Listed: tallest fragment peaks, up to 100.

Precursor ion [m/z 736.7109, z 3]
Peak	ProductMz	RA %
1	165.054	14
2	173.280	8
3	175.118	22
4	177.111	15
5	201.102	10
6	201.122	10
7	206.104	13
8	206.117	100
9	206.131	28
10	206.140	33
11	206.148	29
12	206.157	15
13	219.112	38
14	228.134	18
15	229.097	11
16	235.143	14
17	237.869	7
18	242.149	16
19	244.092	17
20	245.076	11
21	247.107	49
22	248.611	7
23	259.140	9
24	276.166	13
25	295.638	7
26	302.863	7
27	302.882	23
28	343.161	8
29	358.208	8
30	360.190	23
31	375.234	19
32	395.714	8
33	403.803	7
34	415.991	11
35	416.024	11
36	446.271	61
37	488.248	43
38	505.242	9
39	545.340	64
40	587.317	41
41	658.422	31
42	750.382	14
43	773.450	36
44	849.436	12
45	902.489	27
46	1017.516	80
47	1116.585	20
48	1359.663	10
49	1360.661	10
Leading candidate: (ac)-GFIQVYVDQVDEDIVAVTR
Confidence: 90%
Mods: acetylation on the N-terminus
Calculated monoisotopic mass: 2207.1110 Da
Share of listed intensity explained: 65%
Bonds covered: 16 of 18
Protein match: Glycogen debranching enzyme (Agl, F8VPN4)
Residues: 716-734
Measured neutral mass: 2207.111 Da
Order not shown by the fragments: G1-F2, D8-Q9
Identified fragments: 1017.516 y9; 545.340 y5; 446.271 y4; 247.107 b2; 488.248 b4; 587.317 b5; 219.112 a2; 773.450 y7; 658.422 y6; 902.489 y8; 360.190 b3; 175.118 y1; 1116.585 y10; 375.234 y3; 228.134 internal QV; 244.092 internal DQ; 242.149 internal IQ; 750.382 b6; 276.166 y2; 229.097 b2-18; 245.076 internal DE; 1360.661 y12+i; 201.122 internal VT; 1359.663 y12; 259.140 y2-17; 358.208 y3-17; 343.161 internal VDQ

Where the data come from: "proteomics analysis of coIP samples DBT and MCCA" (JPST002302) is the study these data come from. Species: Mus musculus. Sample details: genotype: wild type; treatment: anti-MCCA antibody pull-down. Enzyme used for proteolysis: trypsin. The peptide ions were fragmented by HCD; the mass spectrometer was Q Exactive.